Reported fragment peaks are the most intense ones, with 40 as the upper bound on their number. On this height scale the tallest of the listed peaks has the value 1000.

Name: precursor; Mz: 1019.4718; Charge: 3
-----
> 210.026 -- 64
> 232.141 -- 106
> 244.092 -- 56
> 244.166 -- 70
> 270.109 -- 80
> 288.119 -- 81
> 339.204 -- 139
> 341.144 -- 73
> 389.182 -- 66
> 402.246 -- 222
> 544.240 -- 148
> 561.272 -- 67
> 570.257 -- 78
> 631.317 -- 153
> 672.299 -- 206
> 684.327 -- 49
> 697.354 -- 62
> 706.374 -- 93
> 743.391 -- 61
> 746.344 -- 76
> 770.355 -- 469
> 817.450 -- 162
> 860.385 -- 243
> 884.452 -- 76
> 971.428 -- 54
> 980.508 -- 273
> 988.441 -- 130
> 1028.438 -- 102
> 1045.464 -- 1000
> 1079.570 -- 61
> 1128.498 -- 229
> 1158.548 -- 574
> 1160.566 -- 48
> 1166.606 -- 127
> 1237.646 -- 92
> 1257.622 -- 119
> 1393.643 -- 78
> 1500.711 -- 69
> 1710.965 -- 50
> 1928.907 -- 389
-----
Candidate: AESAPLQGQMDPPAYDQVIGQNDNDGLGR
Confidence: 0.99
Close rivals: none found
Chemical formula: C127H198N38O48S; Precursor mass error: -0.2 ppm; Bond coverage: 14 of 28; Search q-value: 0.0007; From protein: Protein YIP5 (YIP5, P53108); Location: 58-86; Observed mass: 3055.394 Da; Residues whose order the peaks leave open: A1-S3, A4-Q7, G8-D11, P12-A14, D16-Q17, N24-D25, G26-L27, G28-R29
Peak assignments: y_2 (232.141) | y_4 (402.246) | y_6 (631.317) | y_7 (746.344) | y_8 (860.385) | y_9 (988.441) | y_10 (1045.464) | y_11 (1158.548) | y_12 (1257.622) | y_14 (1500.711) | y_18 (1928.907) | b_3 (288.119) | b_7 (697.354) | b_11 (1128.498) | b_14 (1393.643) | y_9-NH3 (971.428) | y_10-NH3 (1028.438) | b_3-H2O (270.109) | b_4-H2O (341.144) | DQ internal (244.092) | PLQ internal (339.204) | PPAYD internal (544.240) | PPAYDQ internal (672.299)

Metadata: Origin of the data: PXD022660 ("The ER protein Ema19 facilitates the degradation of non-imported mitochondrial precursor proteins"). Organisms in this study: Chlamydomonas reinhardtii and Saccharomyces cerevisiae. The digest was prepared with trypsin. Source instrument: Q Exactive HF. The peak lists were processed by MaxQuant, which moves fragments of known charge to their 1+ m/z.